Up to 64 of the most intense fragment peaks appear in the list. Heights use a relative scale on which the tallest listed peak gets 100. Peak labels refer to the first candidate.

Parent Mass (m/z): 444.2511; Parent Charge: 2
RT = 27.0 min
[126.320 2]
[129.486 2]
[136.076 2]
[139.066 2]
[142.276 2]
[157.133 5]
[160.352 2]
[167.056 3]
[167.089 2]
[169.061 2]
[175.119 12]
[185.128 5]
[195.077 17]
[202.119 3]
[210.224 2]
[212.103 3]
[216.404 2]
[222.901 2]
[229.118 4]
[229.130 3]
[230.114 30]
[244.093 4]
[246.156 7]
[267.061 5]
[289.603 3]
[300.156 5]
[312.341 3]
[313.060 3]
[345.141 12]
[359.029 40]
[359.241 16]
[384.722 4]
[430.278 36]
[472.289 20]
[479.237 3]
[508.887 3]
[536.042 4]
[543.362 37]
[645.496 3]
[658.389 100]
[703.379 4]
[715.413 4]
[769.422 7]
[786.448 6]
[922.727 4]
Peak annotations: y1 175.119 | y2 246.156 | y3 359.241 | y4 430.278 | y5 543.362 | y6 658.389 | y7 786.448 | b2 230.114 | b3 345.141 | y2-NH3 229.130 | y7-NH3 769.422 | y7-H2O^2+ 384.722 | b2-H2O 212.103 | a2 202.119 | internal LA-CO 157.133 | internal LA 185.128 | internal DL 229.118 | internal QD 244.093 | internal DLA 300.156
ID: TQDLALAR, probability 99%
Modifications: none
Calculated mass: 886.4872 Da
Error: +0.5 ppm
Cleavages seen: 7 of 7
From protein: Phosphate-specific transport system accessory protein PhoU (THSYN_30800, A0A2K8UIJ1)
Species: Candidatus Thiodictyon
Precursor neutral mass: 886.488 Da
Stretches of unproven order: none

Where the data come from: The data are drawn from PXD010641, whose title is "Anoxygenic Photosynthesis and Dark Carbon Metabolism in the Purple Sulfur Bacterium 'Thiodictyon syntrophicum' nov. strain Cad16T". The sample was obtained from Candidatus Thiodictyon syntrophicum str. Cad16. Purple sulfur bacterium str. Cad16T cultures were incubated in dialysis bags in the Lake Cadagno chemocline for three months. Samples were taken during day (light) and night (dark) to compare the proteome by label-free quantitative proteomics. The sample: strain: Cad16T; genome: GCA_002813775.1; material: cells from in situ dialysis bag culture; medium: autotrophic Pfennig's medium II; setting: Lake Cadagno chemocline, in situ. Digested with trypsin. How were the spectra acquired? On Q Exactive, using HCD.